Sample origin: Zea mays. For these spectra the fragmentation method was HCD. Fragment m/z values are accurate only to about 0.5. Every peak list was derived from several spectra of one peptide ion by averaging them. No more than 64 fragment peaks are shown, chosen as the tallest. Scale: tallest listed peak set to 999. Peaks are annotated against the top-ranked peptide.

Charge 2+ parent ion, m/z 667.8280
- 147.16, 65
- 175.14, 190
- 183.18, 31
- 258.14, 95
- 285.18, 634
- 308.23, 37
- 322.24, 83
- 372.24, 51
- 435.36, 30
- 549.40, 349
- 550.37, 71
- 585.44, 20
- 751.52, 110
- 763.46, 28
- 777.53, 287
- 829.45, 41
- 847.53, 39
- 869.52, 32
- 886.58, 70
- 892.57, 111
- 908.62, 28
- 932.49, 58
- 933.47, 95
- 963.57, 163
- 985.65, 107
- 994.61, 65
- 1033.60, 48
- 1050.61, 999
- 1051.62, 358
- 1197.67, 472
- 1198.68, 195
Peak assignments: 175.14: y1 +R | 435.36: y3 +FL | 549.40: y4 +N | 777.53: y6 +ID | 892.57: y7 +D | 963.57: y8 +A | 1050.61: y9 +S | 1197.67: y10 +F | 285.18: b2 +HF | 372.24: b3 +S | 1033.60: y9-17 | 550.37: y4 isotope | 1051.62: y9 isotope | 1198.68: y10 isotope
Likeliest peptide: HFSADIDNFLR (prob. 0.99)
Modifications: none | Chemical formula: C60H87N17O18 | Calculated monoisotopic mass: 1333.6415 Da | Explained intensity: 80% | Bonds covered: 8 of 10 | Residues the ladder does not order: I6-D7, F9-L10